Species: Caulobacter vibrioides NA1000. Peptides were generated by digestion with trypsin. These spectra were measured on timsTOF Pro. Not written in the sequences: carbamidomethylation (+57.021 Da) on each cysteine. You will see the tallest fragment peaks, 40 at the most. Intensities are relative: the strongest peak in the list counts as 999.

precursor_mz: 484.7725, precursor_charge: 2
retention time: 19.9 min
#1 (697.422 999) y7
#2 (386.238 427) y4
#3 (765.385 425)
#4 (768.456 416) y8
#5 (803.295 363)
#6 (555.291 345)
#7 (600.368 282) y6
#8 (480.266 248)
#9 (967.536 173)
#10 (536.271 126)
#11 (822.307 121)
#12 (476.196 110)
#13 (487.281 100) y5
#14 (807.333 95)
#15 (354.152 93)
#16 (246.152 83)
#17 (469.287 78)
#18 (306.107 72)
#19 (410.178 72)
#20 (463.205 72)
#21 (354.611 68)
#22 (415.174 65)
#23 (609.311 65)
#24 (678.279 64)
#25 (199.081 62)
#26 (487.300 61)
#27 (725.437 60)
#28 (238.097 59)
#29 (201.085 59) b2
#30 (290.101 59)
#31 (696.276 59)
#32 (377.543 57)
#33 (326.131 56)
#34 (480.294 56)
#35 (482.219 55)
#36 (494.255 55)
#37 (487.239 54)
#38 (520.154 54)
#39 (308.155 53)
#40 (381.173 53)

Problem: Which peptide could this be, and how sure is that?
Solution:
  AEAPLTPAAK (prob. 99%)

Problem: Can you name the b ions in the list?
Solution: b2.

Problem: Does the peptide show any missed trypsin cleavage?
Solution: It has none.

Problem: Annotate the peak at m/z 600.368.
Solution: The peak at m/z 600.368 comes from y6, that is, the last 6 residues (LTPAAK), charge 1+.